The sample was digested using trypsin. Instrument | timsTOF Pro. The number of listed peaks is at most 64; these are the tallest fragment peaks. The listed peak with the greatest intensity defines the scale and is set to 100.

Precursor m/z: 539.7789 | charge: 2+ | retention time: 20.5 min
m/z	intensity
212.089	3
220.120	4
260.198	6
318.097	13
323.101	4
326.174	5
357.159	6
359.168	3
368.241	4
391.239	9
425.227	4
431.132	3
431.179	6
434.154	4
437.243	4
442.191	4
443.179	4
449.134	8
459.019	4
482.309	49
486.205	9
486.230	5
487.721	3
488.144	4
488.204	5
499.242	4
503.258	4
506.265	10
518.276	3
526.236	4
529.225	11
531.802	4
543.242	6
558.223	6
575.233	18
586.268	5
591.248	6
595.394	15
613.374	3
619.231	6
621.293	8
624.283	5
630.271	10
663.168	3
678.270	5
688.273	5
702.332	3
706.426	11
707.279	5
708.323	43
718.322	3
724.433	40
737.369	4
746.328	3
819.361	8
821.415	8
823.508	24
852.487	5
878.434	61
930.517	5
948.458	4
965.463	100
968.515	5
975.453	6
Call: ISGLSDDMLK
Conf.: 99%
Precursor mass error: +5.2 ppm | Source protein: Myosin-A (PBANKA_1355700, A0A509ATE8) | Protein positions: 741-750 | Precursor neutral mass: 1077.543 Da
Interpreted peaks: y_2 (260.198), y_3 (391.239), y_4 (506.265), y_5 (621.293), y_6 (708.323), y_7 (821.415), y_8 (878.434), y_9 (965.463), b_8 (819.361), internal SDD (318.097), internal LSDD (431.179), internal SDDM (449.134)